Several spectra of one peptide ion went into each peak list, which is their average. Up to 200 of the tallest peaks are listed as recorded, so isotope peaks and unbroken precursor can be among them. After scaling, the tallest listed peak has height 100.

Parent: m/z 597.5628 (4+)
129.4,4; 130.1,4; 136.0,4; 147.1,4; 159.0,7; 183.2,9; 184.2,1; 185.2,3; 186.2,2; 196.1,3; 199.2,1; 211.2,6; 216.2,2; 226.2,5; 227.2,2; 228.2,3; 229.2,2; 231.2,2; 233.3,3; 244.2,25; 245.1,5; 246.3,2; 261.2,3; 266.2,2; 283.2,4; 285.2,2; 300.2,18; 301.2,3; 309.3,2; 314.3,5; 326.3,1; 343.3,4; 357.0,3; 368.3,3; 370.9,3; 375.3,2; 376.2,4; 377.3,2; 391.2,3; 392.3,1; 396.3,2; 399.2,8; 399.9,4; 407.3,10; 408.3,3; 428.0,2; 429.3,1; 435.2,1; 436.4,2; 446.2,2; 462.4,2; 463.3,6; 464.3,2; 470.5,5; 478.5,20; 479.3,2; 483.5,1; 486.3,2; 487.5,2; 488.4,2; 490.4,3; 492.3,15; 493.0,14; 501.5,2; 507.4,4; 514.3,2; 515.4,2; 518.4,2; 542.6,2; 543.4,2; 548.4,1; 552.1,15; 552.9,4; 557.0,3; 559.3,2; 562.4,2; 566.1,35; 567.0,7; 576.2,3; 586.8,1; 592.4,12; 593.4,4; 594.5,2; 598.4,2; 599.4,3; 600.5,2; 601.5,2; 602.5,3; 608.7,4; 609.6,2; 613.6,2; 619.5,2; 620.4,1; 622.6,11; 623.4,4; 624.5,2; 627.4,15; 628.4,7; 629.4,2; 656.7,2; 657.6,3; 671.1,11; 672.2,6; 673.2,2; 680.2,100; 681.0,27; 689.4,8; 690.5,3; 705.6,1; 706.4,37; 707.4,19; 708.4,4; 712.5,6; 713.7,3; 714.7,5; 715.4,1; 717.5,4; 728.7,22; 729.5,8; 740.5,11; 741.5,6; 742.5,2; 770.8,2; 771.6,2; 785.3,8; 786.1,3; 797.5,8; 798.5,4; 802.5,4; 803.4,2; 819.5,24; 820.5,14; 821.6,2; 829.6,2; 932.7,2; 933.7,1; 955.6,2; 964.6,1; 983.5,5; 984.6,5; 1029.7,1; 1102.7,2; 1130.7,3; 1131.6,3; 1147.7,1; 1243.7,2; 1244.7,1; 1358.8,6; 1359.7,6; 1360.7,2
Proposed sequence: ARDFHIGWFLDPLINGQYPK (secure, 99%)
Chemical formula: C114H163N29O28
Theoretical neutral mass: 2386.2222 Da
Bonds covered: 17 of 19
Residues the ladder does not order: A1-R2, G16-Q17
Fragment annotation:
y1-NH3 130.1
y1 147.1
b2-NH3 211.2
y2-H2O 226.2
b2 228.2
y2 244.2
b3 343.3
y3 407.3
y3 iso1 408.3
b4 490.4
b8++ 492.3
b9++ 566.1
y5 592.4
y5 iso1 593.4
b10++ 622.6
b5 627.4
b5 iso1 628.4
b11-H2O++ 671.1
b11++ 680.2
y6-NH3 689.4
y6-NH3 iso1 690.5
y6 706.4
y6 iso1 707.4
b12++ 728.7
b6 740.5
b6 iso1 741.5
b7 797.5
b7 iso1 798.5
y7-NH3 802.5
y7-NH3 iso1 803.4
y7 819.5
y7 iso1 820.5
y8 932.7
y8 iso1 933.7
b8 983.5
b9 1130.7
b10 1243.7
b10 iso1 1244.7
b11 1358.8
b11 iso1 1359.7

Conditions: In terms of species, the sample is from Zea mays. Ion dissociation was performed by HCD. Expect fragment mass errors of up to 0.5 m/z.